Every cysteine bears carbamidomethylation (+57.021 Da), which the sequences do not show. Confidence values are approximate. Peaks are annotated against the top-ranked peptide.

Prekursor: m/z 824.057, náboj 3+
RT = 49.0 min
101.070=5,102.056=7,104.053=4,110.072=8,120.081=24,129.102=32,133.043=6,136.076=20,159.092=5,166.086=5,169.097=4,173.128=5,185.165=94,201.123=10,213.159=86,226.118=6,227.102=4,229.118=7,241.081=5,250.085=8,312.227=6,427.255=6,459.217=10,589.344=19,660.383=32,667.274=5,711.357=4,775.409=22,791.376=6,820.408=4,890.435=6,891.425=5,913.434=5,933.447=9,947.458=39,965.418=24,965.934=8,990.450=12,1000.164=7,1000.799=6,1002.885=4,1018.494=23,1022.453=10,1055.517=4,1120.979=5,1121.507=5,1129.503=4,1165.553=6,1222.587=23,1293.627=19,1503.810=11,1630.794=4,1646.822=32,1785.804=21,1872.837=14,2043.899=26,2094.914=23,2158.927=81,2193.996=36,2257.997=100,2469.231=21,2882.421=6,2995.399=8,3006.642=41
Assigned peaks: 166.086 y1; 589.344 y5; 660.383 y6; 775.409 y7; 890.435 y8; 947.458 y9; 1018.494 y10; 1165.553 y11; 1222.587 y12; 1293.627 y13; 711.357 y14^2; 791.376 y15^2; 1785.804 y17; 1872.837 y18; 2043.899 y20; 1022.453 y20^2; 2158.927 y21; 2257.997 y22; 1129.503 y22^2; 213.159 b2; 312.227 b3; 427.255 b4; 990.450 y20-CH4SO^2; 2193.996 y22-CH4SO; 1120.979 y22-NH3^2; 185.165 a2; 169.097 int. AP; 104.053 imm M; 120.081 imm F; 133.043 imm C(cam)
Best match: LVVDNGSGM[Oxidation]CKAGFAGDDAPRAVF
Certainty: 0.99
Elemental formula: C105H164N30O35S2 | Bonds covered: 17 of 23 | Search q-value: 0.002 | Protein match: Actin, cytoplasmic 1 (Actb, P60710) | Organism: Mus musculus | Observed mass: 2469.149 Da | Order not fixed by the main ion series: L1-V2, N5-G6, G8-M9, P20-V23

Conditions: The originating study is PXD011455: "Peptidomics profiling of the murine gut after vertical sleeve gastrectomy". The sample originates from Mus musculus. The study asks whether raised plasma GLP-1 and PYY after bariatric surgery come from changes in gut hormone production. Peptides were profiled in stomach, intestinal regions and pancreas of mice after vertical sleeve gastrectomy or sham surgery. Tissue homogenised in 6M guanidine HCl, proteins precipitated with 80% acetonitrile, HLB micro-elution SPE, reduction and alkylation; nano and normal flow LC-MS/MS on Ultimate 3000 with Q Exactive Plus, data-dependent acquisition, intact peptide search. Conditions of this sample: extract: 80% acetonitrile supernatant, HLB solid phase extraction, reduced and alkylated peptides. The peptides were not produced by a protease digestion step.